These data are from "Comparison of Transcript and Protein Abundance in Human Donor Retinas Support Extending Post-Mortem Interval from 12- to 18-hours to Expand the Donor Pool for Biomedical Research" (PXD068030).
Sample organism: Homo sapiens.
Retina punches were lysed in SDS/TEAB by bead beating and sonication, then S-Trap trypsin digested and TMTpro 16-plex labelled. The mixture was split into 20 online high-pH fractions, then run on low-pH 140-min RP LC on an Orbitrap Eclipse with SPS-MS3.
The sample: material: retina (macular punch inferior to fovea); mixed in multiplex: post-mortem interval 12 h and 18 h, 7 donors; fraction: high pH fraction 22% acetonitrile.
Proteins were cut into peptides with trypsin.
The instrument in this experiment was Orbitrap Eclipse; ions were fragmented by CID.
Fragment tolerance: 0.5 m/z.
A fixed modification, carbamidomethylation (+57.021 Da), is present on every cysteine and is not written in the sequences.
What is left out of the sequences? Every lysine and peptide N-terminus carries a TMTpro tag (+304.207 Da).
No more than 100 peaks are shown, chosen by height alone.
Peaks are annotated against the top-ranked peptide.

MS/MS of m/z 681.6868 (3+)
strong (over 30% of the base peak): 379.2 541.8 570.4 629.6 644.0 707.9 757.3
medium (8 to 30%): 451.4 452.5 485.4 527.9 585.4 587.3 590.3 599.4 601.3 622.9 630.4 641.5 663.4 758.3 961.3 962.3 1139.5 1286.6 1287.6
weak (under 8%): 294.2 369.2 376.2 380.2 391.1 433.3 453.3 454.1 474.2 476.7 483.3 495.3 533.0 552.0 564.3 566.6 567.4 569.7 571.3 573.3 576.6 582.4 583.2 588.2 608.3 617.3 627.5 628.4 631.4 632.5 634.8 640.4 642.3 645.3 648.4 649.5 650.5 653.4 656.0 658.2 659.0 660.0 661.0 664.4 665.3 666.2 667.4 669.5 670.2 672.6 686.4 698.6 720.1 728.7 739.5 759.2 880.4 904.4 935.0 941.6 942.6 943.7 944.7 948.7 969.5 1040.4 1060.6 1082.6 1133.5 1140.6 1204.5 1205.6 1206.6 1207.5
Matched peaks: [(376.2, "b(1)"), (379.2, "y(7)++"), (433.3, "b(2)"), (452.5, "y(8)++"), (474.2, "y(4)"), (485.4, "b(8)++"), (541.8, "b(9)++"), (570.4, "b(10)++"), (587.3, "y(5)"), (588.2, "y(5) isotope"), (601.3, "a(4)"), (622.9, "y(12)++"), (629.6, "b(4)"), (630.4, "b(4) isotope"), (644.0, "b(11)++"), (686.4, "b(5)"), (707.9, "y(14)++"), (757.3, "y(7) or y(15)++"), (904.4, "y(8)"), (961.3, "y(9)"), (962.3, "y(9) isotope"), (969.5, "b(8)"), (1082.6, "b(9)"), (1139.5, "b(10)"), (1140.6, "b(10) isotope"), (1286.6, "b(11)"), (1287.6, "b(11) isotope")]
Sequences that fit:
#1 AGPVGP(ox)P(ox)GLGFP(ox)GP(ox)P(ox)GER: 75%
#2 other: 25%
Neutral mass: 2042.039 Da